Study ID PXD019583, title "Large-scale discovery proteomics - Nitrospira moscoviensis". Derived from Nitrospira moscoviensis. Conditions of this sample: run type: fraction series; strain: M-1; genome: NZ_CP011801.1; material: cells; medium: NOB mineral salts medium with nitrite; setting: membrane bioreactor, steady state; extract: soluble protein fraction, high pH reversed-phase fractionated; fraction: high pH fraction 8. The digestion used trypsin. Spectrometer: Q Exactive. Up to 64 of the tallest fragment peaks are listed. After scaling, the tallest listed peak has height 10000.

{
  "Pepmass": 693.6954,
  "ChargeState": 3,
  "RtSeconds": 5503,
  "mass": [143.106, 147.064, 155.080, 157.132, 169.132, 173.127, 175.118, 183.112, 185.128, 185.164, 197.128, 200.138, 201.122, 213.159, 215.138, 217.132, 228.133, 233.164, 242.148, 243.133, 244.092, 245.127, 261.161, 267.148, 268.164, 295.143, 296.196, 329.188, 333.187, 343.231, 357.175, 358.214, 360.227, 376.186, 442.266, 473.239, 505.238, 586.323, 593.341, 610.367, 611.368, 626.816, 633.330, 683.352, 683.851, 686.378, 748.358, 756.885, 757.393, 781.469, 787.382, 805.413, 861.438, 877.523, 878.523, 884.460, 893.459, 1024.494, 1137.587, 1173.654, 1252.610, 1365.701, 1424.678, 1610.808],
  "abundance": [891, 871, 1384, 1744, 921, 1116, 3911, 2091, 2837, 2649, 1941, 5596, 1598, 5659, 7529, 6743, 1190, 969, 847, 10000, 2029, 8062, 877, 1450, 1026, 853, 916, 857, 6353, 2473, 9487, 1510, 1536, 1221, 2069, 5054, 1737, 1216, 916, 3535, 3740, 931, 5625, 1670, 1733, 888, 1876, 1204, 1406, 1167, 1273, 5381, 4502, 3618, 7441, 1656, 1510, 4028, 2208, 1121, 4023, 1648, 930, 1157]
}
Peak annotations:
175.12  y1 +R
333.19  y3 +GT
505.24  y5 +GD
633.33  y6 +K
748.36  y7 +D
861.44  y8 +L
1024.49  y9 +Y
1137.59  y10 +L
1252.61  y11 +D
626.82  y11 2+
1365.70  y12 +I
683.35  y12 2+
756.89  y13 2+ +F
805.41  y14 2+ +P
243.13  b2 +LE
357.18  b3 +N
893.46  b16-H2O 2+
215.14  a2
200.14  int NI-CO
217.13  int PF-CO
228.13  int NI
233.16  int FI-CO
244.09  int EN
245.13  int PF
261.16  int FI
358.21  int IPF
376.19  int FID
473.24  int PFID
586.32  int PFIDL
683.85  y12 2+ isotope
757.39  y13 2+ isotope
Top candidate: LENIPFIDLYLDKGDGTR
ID confidence: firm
PTMs: none
Precursor error: -1.9 ppm
Intensity explained: 64%
Protein: Sulfate adenylyltransferase subunit 2 (cysD, A0A0K2G762)
Location: 193-210
Measured neutral mass: 2078.064 Da
Order not shown by the fragments: L1-E2, G14-D15, G16-T17